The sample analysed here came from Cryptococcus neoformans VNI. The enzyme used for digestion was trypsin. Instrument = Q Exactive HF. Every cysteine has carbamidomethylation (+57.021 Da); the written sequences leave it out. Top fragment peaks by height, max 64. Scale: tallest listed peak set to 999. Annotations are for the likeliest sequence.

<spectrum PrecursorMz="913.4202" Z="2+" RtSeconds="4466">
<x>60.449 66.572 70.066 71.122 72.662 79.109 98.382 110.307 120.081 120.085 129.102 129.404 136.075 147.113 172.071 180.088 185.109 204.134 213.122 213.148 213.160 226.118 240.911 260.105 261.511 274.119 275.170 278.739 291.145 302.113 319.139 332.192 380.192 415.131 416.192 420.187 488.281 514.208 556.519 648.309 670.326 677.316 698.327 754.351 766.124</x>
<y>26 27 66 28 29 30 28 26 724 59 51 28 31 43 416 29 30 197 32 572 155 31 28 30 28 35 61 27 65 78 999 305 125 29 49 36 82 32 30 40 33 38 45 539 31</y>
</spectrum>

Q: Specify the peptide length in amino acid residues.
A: Residue count: 18.

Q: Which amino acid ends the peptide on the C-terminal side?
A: Lysine, K.

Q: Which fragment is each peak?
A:
147.11	y1
204.13	y2
275.17	y3
332.19	y4
488.28	y6
648.31	y7
677.32	y13++
754.35	y15++
172.07	b2
319.14	b3
416.19	b4
698.33	b7
129.10	y1-H2O
302.11	b3-NH3
291.15	a3
670.33	a7
226.12	int. PQ
380.19	int. PGPQ
70.07	immonium P
120.08	immonium F
136.08	immonium Y

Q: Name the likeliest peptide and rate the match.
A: {"NGFPGPQGPYYCGVGAGK": "almost certain"}

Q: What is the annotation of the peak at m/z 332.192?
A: The m/z 332.192 peak is y4, meaning the last 4 residues (GAGK), charge 1+.